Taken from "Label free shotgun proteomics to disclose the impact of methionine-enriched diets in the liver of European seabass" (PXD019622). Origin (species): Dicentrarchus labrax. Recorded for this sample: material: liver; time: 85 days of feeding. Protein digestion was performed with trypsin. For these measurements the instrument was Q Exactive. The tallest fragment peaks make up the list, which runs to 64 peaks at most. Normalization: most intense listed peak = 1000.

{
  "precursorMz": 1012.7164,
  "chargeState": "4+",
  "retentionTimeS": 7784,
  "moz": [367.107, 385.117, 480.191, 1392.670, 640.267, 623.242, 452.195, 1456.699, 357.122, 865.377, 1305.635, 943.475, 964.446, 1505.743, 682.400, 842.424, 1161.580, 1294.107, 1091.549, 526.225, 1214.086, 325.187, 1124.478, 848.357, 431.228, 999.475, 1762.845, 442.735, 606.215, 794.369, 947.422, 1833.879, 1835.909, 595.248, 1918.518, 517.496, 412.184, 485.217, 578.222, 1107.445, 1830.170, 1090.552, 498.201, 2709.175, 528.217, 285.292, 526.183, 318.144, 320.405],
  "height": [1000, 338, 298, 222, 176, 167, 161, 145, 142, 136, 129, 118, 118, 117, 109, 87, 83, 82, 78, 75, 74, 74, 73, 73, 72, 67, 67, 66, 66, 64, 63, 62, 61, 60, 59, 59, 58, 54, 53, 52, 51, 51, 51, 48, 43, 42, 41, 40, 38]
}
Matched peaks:
m/z 682.400: y6
m/z 842.424: y7
m/z 943.475: y8
m/z 1090.552: y9
m/z 1161.580: y10
m/z 1305.635: y12
m/z 1392.670: y13
m/z 1505.743: y14
m/z 1762.845: y16
m/z 1833.879: y17
m/z 1214.086: y22^2+
m/z 1294.107: y23^2+
m/z 385.117: b4
m/z 498.201: b5
m/z 595.248: b6
m/z 367.107: b4-18
m/z 480.191: b5-18
m/z 357.122: a4
m/z 318.144: int. PYG
m/z 325.187: int. PQV
m/z 412.184: int. PEGQ
m/z 431.228: int. PYGL
m/z 485.217: int. PQVC(cam)
m/z 526.225: int. PEGQN
m/z 640.267: int. PEGQNN
Candidate: C(pyrocam)PGSLPEGQNNPQVC(cam)PYGLYAEQLSGSAFTC(cam)PRPANK
Conf.: speculative
Neutral mass: 4046.836 Da